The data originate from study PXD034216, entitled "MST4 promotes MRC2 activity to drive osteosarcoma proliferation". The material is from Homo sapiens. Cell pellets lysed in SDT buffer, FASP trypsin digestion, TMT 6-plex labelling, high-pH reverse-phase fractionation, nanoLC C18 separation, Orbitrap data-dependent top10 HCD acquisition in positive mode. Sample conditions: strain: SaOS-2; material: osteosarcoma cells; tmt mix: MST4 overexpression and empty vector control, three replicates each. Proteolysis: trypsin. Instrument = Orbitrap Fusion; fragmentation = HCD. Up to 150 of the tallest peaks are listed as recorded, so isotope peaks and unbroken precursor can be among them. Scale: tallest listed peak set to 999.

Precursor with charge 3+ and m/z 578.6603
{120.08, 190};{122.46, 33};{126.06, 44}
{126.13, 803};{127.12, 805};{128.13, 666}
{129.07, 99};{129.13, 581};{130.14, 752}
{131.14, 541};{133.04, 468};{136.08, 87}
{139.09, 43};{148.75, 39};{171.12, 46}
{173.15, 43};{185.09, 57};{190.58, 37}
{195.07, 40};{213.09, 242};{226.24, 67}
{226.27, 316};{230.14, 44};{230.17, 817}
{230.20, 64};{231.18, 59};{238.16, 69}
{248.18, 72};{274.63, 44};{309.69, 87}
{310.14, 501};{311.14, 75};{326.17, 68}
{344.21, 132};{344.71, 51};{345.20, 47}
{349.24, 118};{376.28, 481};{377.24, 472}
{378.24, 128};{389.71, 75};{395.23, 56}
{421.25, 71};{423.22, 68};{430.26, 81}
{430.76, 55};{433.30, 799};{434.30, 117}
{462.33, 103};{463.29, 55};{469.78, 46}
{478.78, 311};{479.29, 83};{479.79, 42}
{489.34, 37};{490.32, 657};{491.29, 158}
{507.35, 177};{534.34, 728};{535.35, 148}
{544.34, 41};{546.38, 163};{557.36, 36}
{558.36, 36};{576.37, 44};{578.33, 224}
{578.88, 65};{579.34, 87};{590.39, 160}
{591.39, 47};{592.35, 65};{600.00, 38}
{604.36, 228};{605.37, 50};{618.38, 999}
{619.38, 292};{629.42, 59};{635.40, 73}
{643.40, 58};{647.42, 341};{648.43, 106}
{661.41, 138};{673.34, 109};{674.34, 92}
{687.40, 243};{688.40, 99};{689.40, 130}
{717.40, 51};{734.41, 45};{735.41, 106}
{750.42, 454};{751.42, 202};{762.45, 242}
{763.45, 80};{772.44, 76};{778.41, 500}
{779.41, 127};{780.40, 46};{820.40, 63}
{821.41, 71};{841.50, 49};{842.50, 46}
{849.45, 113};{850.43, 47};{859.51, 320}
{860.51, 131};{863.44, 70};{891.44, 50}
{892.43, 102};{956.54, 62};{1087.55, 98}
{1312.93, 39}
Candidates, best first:
#1 [TMT6plex]-FLQC[Carbamidomethyl]PPDLTGK[TMT6plex] (99%)
Modifications: a TMT 6/10/11-plex tag on the N-terminus, carbamidomethylation on C4 and a TMT 6/10/11-plex tag on K11
Precursor mass error: +0.2 ppm
Bonds covered: 10 of 10
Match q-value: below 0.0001
Protein's organism: Homo sapiens
Precursor neutral mass: 1732.959 Da
Order taken from the database: none
Fragment ions: 120.08 immonium F | 126.13 tag reporter | 127.12 tag reporter | 128.13 tag reporter | 129.13 tag reporter | 130.14 tag reporter | 131.14 tag reporter | 133.04 immonium C(cam) | 185.09 int. PD-CO | 213.09 int. PD | 230.17 whole tag | 231.18 whole tag 13C | 310.14 int. PPD | 311.14 int. PPD 13C | 326.17 int. PDL | 349.24 a1+ | 376.28 y1+ | 377.24 b1+ | 378.24 b1+ 13C | 421.25 y6-H2O++ | 423.22 int. PPDL | 430.26 y6++ | 430.76 y6++ 13C | 433.30 y2+ | 434.30 y2+ 13C | 462.33 a2+ | 469.78 y7-H2O++ | 478.78 y7++ | 490.32 b2+ | 534.34 y3+ | 535.35 y3+ 13C | 590.39 a3+ | 591.39 a3+ 13C | 618.38 b3+ | 619.38 b3+ 13C | 629.42 y4-H2O+ | 647.42 y4+ | 648.43 y4+ 13C | 750.42 a4+ | 751.42 a4+ 13C | 762.45 y5+ | 763.45 y5+ 13C | 778.41 b4+ | 779.41 b4+ 13C | 841.50 y6-H2O+ | 842.50 y6-H2O+ 13C | 859.51 y6+ | 860.51 y6+ 13C | 1087.55 b7+